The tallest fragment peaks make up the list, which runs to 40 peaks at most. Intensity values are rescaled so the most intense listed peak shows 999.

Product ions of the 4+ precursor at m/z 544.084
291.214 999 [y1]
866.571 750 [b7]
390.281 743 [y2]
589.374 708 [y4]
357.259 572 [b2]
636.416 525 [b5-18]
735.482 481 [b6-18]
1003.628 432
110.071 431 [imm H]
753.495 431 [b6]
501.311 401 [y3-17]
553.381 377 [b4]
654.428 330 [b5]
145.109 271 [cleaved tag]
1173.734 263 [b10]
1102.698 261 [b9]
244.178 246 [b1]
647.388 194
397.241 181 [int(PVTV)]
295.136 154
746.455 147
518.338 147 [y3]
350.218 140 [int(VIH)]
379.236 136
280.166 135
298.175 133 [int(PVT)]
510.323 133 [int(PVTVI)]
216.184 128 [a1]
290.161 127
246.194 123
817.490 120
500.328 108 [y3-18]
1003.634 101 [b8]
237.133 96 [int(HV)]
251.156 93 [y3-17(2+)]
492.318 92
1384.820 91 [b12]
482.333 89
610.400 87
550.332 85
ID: (+144.10)-VLPVTVIHVAPNTVAQVK(+144.10), very high, 99%
Source protein: Large ribosomal subunit protein uL3 (rplC, B5ELX9); Residues: 22-39; Measured neutral mass: 2172.307 Da

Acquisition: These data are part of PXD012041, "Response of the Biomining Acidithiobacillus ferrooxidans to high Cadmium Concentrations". Organism(s): Acidithiobacillus ferrooxidans ATCC 53993. Recorded for this sample: strain: ATCC 53993; material: cells; itraq mix: control (114), adapted to 100 mM CdSO4 (115), 60 min shock in 75 mM CdSO4 (116). The sample was digested using trypsin. Acquired on TripleTOF 5600.